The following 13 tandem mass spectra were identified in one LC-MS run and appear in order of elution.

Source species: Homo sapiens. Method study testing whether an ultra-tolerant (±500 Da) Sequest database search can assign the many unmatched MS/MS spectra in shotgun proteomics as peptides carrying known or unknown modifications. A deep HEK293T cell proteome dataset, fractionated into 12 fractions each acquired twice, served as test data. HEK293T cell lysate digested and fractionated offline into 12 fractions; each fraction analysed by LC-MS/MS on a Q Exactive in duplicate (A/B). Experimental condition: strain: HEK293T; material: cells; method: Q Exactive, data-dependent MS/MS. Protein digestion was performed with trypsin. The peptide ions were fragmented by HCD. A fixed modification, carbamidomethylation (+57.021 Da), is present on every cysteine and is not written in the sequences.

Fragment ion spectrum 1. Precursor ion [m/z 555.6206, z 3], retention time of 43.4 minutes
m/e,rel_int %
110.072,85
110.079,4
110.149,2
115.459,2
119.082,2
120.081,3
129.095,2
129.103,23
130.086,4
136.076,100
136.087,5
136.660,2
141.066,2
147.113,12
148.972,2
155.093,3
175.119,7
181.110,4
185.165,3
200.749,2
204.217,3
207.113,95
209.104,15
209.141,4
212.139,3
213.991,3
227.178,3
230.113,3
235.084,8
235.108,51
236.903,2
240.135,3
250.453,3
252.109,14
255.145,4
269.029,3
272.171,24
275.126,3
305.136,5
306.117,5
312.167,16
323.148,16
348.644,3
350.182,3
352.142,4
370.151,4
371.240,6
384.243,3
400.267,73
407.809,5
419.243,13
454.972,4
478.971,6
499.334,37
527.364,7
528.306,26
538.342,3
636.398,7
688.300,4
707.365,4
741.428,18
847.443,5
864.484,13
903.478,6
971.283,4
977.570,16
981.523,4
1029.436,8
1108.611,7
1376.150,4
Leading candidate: AYANHMINNHVPRK, probability 99%
Error: +2.1 ppm
Bond coverage: 8 of 13
Neutral mass: 1663.840 Da
Peak annotations: 147.113: y1, 400.267: y3, 499.334: y4, 636.398: y5, 864.484: y7, 977.570: y8, 1108.611: y9, 235.108: b2, 688.300: b6, 129.103: y1-H2O, 130.086: y1-NH3, 847.443: y7-NH3, 707.365: y12-NH3(2+), 207.113: a2, 252.109: int(NH), 323.148: int(ANH), 110.072: imm H, 136.076: imm Y

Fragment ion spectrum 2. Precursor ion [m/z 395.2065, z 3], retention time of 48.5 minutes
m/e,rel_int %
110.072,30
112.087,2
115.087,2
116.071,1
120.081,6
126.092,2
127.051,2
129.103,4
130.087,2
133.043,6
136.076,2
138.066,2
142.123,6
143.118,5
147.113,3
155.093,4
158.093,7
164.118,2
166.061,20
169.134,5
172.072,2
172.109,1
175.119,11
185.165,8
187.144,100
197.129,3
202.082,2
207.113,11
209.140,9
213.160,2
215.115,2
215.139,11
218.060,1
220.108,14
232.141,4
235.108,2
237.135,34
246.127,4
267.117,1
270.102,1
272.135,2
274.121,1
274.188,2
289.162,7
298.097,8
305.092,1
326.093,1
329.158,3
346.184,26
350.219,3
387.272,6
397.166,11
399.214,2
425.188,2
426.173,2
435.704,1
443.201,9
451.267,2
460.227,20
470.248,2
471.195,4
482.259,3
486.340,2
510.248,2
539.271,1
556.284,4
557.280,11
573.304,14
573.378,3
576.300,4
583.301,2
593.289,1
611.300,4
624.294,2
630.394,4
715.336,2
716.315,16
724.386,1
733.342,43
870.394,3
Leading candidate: TIVHCLNGGGR, probability 99%
Error: +4.1 ppm
Bond coverage: 9 of 10
Neutral mass: 1182.598 Da
Peak annotations: 175.119: y1, 232.141: y2, 289.162: y3, 346.184: y4, 460.227: y5, 733.342: y7, 870.394: y8, 435.704: y8(2+), 215.139: b2, 451.267: b4, 611.300: b5, 724.386: b6, 158.093: y1-NH3, 215.115: y2-NH3, 272.135: y3-NH3, 329.158: y4-NH3, 443.201: y5-NH3, 556.284: y6-NH3, 716.315: y7-NH3, 197.129: b2-H2O, 593.289: b5-H2O, 187.144: a2, 583.301: a5, 172.072: int(NG), 185.165: int(IV-CO), 209.140: int(VH-CO), 213.160: int(IV), 237.135: int(VH), 246.127: int(CL-CO), 270.102: int(HC-CO), 274.121: int(CL), 298.097: int(HC), 350.219: int(IVH), 397.166: int(VHC), 510.248: int(IVHC), 110.072: imm H, 112.087: imm R-NH3, 133.043: imm C(cam)

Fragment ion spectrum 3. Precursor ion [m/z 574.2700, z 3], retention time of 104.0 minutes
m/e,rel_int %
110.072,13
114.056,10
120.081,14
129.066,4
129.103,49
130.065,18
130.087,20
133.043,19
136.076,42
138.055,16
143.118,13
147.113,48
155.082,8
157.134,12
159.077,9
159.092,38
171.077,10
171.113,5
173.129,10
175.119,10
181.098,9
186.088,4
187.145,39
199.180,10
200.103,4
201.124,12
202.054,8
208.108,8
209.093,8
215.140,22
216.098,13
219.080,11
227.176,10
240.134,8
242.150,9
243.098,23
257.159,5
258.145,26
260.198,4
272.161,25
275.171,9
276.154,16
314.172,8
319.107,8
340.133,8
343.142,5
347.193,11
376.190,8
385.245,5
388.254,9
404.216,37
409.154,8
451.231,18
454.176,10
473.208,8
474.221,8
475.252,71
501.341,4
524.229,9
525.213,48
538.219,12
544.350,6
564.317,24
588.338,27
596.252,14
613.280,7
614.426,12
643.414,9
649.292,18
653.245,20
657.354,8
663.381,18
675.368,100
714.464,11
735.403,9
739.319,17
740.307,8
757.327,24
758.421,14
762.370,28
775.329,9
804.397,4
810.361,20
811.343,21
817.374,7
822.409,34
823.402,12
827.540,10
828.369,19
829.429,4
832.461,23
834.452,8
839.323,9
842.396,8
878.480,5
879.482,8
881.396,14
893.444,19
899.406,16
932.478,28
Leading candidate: QPMNAASGAAM[+15.9949]SLAGAEK, probability 99%
Error: -2.2 ppm
Bond coverage: 11 of 17
Neutral mass: 1719.788 Da
Peak annotations: 147.113: y1, 276.154: y2, 347.193: y3, 404.216: y4, 475.252: y5, 588.338: y6, 675.368: y7, 822.409: y8, 893.444: y9, 613.280: b6, 757.327: b8, 828.369: b9, 899.406: b10, 129.103: y1-H2O, 130.087: y1-NH3, 258.145: y2-H2O, 657.354: y7-H2O, 804.397: y8-H2O, 208.108: b2-H2O, 209.093: b2-NH3, 340.133: b3-NH3, 454.176: b4-NH3, 524.229: b5-H2O, 525.213: b5-NH3, 596.252: b6-NH3, 739.319: b8-H2O, 740.307: b8-NH3, 810.361: b9-H2O, 811.343: b9-NH3, 881.396: b10-H2O, 129.066: int(GA), 159.077: int(AS), 173.129: int(SL-CO), 186.088: int(NA), 200.103: int(GAA), 201.124: int(SL), 216.098: int(ASG), 219.080: int(AM[+15.9949]), 242.150: int(LAG), 272.161: int(SLA), 343.142: int(PMN)

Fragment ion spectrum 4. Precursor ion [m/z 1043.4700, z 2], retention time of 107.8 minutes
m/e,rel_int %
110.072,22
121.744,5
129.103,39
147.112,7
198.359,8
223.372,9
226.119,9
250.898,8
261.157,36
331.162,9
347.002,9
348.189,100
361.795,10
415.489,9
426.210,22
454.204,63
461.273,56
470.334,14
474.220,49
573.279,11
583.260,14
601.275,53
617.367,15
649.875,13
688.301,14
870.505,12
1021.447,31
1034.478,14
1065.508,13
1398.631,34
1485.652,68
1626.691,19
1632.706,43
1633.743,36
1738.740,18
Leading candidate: GSTAHFSGFESCSNGVISNK, probability 90%
Error: +1.6 ppm
Bond coverage: 9 of 19
Neutral mass: 2084.925 Da
Peak annotations: 147.112: y1, 261.157: y2, 348.189: y3, 461.273: y4, 617.367: y6, 1065.508: y10, 1398.631: y13, 1485.652: y14, 1632.706: y15, 454.204: b5, 601.275: b6, 688.301: b7, 1021.447: b10, 1738.740: b17, 129.103: y1-H2O, 331.162: y3-NH3, 583.260: b6-H2O, 426.210: a5, 573.279: a6, 1034.478: prec-H2O(2+), 110.072: imm H

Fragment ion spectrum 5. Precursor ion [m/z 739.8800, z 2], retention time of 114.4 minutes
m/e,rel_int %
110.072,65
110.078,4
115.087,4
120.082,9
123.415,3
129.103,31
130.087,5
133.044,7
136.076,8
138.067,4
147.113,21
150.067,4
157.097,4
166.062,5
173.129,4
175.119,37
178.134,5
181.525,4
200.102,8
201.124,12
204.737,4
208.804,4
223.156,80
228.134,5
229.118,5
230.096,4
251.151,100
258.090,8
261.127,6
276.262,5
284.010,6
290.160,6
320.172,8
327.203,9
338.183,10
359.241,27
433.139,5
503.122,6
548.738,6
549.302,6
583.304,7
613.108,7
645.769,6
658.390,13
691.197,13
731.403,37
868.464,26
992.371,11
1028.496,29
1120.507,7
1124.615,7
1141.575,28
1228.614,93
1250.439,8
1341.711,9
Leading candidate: HLSLCHGLSDLAR, probability 99%
Error: -0.4 ppm
Bond coverage: 8 of 12
Neutral mass: 1477.745 Da
Peak annotations: 175.119: y1, 359.241: y3, 731.403: y7, 868.464: y8, 1028.496: y9, 1141.575: y10, 1228.614: y11, 1341.711: y12, 251.151: b2, 338.183: b3, 320.172: b3-H2O, 223.156: a2, 173.129: int(LS-CO), 201.124: int(LS), 229.118: int(DL), 110.072: imm H, 133.044: imm C(cam)

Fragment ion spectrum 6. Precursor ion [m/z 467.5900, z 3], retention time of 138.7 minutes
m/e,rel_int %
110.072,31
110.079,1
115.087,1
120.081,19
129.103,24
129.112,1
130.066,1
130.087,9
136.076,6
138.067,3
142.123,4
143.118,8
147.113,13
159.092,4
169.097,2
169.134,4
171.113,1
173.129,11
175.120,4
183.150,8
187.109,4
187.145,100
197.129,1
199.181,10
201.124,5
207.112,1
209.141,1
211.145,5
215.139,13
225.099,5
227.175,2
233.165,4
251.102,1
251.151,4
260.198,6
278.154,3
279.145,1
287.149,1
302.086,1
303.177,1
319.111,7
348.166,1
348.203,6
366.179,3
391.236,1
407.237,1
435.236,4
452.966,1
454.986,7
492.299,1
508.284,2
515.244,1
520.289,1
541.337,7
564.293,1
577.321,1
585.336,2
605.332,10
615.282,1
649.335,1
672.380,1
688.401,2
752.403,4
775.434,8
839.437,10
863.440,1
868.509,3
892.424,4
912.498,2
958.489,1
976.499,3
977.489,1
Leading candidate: TLPLHSFPTM[+15.9949]LK, probability 90%
Error: -3.7 ppm
Bond coverage: 9 of 11
Neutral mass: 1399.748 Da
Peak annotations: 147.113: y1, 260.198: y2, 407.237: y3, 508.284: y4, 605.332: y5, 752.403: y6, 839.437: y7, 976.499: y8, 215.139: b2, 129.103: y1-H2O, 130.087: y1-NH3, 541.337: y5-CH4SO, 688.401: y6-CH4SO, 775.434: y7-CH4SO, 912.498: y8-CH4SO, 958.489: y8-H2O, 197.129: b2-H2O, 187.145: a2, 183.150: int(LP-CO), 211.145: int(LP), 225.099: int(HS), 251.151: int(LH), 348.203: int(PLH), 435.236: int(PLHS), 110.072: imm H, 120.081: imm F

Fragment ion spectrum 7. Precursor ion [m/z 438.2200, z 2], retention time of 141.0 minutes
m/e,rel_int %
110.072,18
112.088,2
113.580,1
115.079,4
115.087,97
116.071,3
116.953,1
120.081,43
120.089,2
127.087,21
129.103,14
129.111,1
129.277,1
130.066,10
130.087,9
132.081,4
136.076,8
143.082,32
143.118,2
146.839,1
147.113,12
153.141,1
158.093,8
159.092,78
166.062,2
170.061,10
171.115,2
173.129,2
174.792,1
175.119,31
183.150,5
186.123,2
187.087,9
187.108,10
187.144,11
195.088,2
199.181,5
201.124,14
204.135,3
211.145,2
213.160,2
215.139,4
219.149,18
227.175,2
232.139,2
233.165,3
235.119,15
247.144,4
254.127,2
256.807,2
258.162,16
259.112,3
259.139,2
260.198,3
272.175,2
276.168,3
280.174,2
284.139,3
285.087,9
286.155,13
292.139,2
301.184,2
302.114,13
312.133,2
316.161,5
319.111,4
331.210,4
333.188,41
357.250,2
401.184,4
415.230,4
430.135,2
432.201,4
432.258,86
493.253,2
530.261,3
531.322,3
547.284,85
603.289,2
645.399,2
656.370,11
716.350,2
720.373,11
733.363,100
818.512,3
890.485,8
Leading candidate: [+43.0058]-VWDVGTR, probability 90%
Error: -4.9 ppm
Bond coverage: 6 of 6
Neutral mass: 874.425 Da
Peak annotations: 175.119: y1, 276.168: y2, 333.188: y3, 432.258: y4, 547.284: y5, 733.363: y6, 143.082: b1, 158.093: y1-NH3, 259.139: y2-NH3, 316.161: y3-NH3, 415.230: y4-NH3, 530.261: y5-NH3, 115.087: a1, 302.114: int(WD), 401.184: int(WDV), 112.088: imm R-NH3, 159.092: imm W

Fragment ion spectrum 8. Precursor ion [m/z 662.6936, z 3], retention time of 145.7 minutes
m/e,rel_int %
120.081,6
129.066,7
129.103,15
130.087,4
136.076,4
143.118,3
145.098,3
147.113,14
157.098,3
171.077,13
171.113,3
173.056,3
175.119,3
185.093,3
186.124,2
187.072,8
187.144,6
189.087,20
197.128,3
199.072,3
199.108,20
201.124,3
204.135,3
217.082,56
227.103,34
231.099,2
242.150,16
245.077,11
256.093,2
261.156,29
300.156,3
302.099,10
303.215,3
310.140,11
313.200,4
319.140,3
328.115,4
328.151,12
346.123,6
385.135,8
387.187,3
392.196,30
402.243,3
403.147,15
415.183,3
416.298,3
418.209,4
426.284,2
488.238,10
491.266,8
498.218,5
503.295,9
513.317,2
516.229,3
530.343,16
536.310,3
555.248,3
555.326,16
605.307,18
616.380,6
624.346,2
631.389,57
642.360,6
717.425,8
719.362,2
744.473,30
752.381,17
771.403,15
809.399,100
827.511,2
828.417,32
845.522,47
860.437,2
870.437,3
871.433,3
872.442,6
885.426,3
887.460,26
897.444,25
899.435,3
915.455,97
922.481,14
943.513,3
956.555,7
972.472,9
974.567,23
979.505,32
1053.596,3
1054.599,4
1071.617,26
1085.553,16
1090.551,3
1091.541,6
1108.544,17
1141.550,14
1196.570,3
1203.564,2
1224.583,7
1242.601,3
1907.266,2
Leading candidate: [+43.0058]-LRLESEGSPETLTNLRK, probability 99%
Error: +2.4 ppm
Bond coverage: 16 of 16
Neutral mass: 1985.059 Da
Peak annotations: 147.113: y1, 303.215: y2, 416.298: y3, 530.343: y4, 631.389: y5, 744.473: y6, 845.522: y7, 974.567: y8, 1071.617: y9, 536.310: y9(2+), 157.098: b1, 313.200: b2, 426.284: b3, 555.326: b4, 642.360: b5, 771.403: b6, 828.417: b7, 915.455: b8, 1141.550: b10, 1242.601: b11, 130.087: y1-NH3, 513.317: y4-NH3, 827.511: y7-H2O, 956.555: y8-H2O, 1054.599: y9-NH3, 624.346: b5-H2O, 897.444: b8-H2O, 1224.583: b11-H2O, 129.103: a1, 887.460: a8, 310.140: int(PET-H2O), 328.115: int(ESE-H2O), 328.151: int(PET), 346.123: int(ESE), 403.147: int(ESEG), 415.183: int(SPET)

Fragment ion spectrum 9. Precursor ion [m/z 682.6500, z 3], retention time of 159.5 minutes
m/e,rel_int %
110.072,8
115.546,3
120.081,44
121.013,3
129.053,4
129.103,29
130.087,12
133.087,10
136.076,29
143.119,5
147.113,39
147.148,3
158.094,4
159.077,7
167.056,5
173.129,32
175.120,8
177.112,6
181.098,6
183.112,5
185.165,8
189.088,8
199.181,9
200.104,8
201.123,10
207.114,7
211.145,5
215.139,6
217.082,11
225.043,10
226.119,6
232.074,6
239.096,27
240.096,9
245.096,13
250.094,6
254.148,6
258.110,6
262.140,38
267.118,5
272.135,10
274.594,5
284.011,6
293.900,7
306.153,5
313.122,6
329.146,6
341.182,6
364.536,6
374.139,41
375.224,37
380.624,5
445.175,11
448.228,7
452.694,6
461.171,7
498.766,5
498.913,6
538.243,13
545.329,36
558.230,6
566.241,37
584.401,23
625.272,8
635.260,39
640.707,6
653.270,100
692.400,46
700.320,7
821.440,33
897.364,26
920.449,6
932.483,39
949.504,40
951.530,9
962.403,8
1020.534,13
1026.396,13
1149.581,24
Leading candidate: DRYMSPM[+15.9949]EAQEFGILDK, probability 99%
Error: +2.3 ppm
Bond coverage: 12 of 16
Neutral mass: 2044.928 Da
Peak annotations: 147.113: y1, 262.140: y2, 375.224: y3, 545.329: y5, 692.400: y6, 821.440: y7, 949.504: y8, 1020.534: y9, 1149.581: y10, 272.135: b2, 566.241: b4, 653.270: b5, 897.364: b7, 1026.396: b8, 129.103: y1-H2O, 130.087: y1-NH3, 932.483: y8-NH3, 635.260: b5-H2O, 962.403: b8-CH4SO, 538.243: a4, 200.104: int(AQ), 240.096: int(QE-H2O), 245.096: int(PM[+15.9949]), 258.110: int(QE), 329.146: int(EAQ), 374.139: int(PM[+15.9949]E), 445.175: int(PM[+15.9949]EA), 461.171: int(SPM[+15.9949]E), 120.081: imm F, 136.076: imm Y

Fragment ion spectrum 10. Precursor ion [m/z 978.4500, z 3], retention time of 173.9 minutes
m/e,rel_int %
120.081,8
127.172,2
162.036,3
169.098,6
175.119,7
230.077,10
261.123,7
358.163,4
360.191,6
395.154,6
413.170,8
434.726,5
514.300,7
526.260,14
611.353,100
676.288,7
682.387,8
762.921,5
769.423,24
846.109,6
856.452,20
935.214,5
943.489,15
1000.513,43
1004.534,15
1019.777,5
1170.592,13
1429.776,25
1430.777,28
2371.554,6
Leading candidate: DNFGSSSFSSAPYVSNDGLGSSSAPPLER with an M+1 precursor, probability 90%
Bond coverage: 9 of 28
Neutral mass: 2932.328 Da (M+1 peak)
Peak annotations: 175.119: y1, 514.300: y4, 611.353: y5, 682.387: y6, 769.423: y7, 856.452: y8, 943.489: y9, 1000.513: y10, 230.077: b2, 169.098: int(AP), 261.123: int(PY), 360.191: int(PYV), 120.081: imm F

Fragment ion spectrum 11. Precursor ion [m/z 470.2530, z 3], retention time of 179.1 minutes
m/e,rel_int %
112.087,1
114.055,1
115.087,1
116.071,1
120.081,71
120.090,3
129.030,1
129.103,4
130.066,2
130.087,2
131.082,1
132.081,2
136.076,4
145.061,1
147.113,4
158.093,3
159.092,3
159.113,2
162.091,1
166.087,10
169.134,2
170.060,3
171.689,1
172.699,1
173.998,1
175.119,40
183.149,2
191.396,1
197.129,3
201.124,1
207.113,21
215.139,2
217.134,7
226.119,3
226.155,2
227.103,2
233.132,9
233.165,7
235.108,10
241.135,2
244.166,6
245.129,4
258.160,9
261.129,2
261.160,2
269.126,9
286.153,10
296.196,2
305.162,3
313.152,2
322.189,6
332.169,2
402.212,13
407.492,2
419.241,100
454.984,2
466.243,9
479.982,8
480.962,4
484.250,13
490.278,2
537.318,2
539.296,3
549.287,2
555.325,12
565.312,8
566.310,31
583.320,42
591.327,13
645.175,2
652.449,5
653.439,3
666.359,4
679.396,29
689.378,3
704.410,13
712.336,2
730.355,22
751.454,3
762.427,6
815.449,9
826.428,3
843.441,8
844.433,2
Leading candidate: ERPTVM[+15.9949]LFPFR, probability 99%
Error: +2.7 ppm
Bond coverage: 8 of 10
Neutral mass: 1407.737 Da
Peak annotations: 175.119: y1, 322.189: y2, 419.241: y3, 566.310: y4, 679.396: y5, 826.428: y6, 286.153: b2, 484.250: b4, 583.320: b5, 730.355: b6, 843.441: b7, 158.093: y1-NH3, 305.162: y2-NH3, 402.212: y3-NH3, 549.287: y4-NH3, 762.427: y6-CH4SO, 269.126: b2-NH3, 466.243: b4-H2O, 565.312: b5-H2O, 666.359: b6-CH4SO, 258.160: a2, 555.325: a5, 815.449: a7, 201.124: int(TV), 217.134: int(FP-CO), 233.132: int(M[+15.9949]L-CO), 233.165: int(LF-CO), 245.129: int(FP), 261.129: int(M[+15.9949]L), 261.160: int(LF), 112.087: imm R-NH3, 120.081: imm F

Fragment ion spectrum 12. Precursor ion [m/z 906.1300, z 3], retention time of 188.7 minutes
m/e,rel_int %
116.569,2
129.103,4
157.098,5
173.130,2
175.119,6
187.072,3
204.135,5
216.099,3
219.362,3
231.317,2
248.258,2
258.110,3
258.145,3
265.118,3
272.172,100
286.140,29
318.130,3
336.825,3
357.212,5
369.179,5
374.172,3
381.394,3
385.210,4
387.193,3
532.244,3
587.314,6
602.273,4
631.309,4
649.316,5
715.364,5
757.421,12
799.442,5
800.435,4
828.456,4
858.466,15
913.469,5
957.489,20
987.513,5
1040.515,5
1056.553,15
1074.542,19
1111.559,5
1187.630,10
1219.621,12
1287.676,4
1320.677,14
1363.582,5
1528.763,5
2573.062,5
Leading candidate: IERETGINTGSQELLSETGISLDPR with an M+1 precursor, probability 85% or IERETGINTGSQ[+0.9840]ELLSETGISLDPR, probability 5%
A deamidated peptide is hard to tell from a heavier isotope of the unmodified one.
Bond coverage: 11 of 24
Neutral mass: 2715.368 Da (M+1 peak)
Peak annotations under the best match: 175.119: y1, 272.172: y2, 387.193: y3, 587.314: y5, 757.421: y7, 858.466: y8, 987.513: y9, 1074.542: y10, 1187.630: y11, 799.442: b7, 913.469: b8, 1528.763: b14, 216.099: int(NT), 258.110: int(QE), 258.145: int(GIS), 318.130: int(SET)

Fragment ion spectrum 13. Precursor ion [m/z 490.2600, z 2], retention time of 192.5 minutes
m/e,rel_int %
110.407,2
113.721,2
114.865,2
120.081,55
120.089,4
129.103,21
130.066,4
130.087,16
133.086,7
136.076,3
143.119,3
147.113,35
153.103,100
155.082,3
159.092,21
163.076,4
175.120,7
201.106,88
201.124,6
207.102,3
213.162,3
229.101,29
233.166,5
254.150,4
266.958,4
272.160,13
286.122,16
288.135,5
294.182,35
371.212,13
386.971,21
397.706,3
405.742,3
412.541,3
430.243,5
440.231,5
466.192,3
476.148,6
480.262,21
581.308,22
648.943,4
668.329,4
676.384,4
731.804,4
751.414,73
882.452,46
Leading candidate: PMGITWFK, probability 99%
Error: +5.9 ppm
Bond coverage: 7 of 7
Neutral mass: 978.505 Da
Peak annotations: 147.113: y1, 294.182: y2, 480.262: y3, 581.308: y4, 751.414: y6, 882.452: y7, 229.101: b2, 286.122: b3, 129.103: y1-H2O, 130.087: y1-NH3, 676.384: y5-H2O, 668.329: b6-H2O, 201.106: a2, 254.150: int(GIT-H2O), 272.160: int(GIT), 288.135: int(TW), 120.081: imm F, 159.092: imm W